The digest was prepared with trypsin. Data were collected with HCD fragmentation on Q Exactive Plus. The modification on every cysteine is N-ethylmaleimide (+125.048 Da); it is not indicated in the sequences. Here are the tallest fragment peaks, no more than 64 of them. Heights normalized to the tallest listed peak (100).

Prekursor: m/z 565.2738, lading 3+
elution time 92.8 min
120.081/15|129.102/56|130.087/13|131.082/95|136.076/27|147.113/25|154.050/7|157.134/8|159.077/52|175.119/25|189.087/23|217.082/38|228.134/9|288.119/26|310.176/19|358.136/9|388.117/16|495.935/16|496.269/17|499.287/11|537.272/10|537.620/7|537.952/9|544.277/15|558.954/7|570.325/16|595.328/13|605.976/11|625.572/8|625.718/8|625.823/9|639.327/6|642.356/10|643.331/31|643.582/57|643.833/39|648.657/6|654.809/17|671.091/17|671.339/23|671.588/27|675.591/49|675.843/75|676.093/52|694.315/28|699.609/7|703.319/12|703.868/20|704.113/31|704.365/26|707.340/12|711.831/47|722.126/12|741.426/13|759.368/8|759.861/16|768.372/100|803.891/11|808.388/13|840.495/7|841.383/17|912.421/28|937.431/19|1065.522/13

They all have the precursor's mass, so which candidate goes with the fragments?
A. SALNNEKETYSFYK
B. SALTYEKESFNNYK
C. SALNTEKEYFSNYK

It is A, SALNNEKETYSFYK.

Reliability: very high, 99%
Peaks accounted for:
* 768.372 = y12^2
* 131.082 = a2
* 129.102 = y1-H2O
* 159.077 = b2
* 711.831 = y11^2
* 136.076 = immonium Y
* 147.113 = y1
* 310.176 = y2
* 937.431 = y7
* 654.809 = y10^2
* 759.861 = y12-NH3^2
* 544.277 = y4
* 120.081 = immonium F
* 808.388 = y6
* 1065.522 = y8
* 130.087 = y1-NH3
* 703.319 = y11-NH3^2
* 707.340 = y5
* 803.891 = y13^2
* 358.136 = int NNE
* 759.368 = y12-H2O^2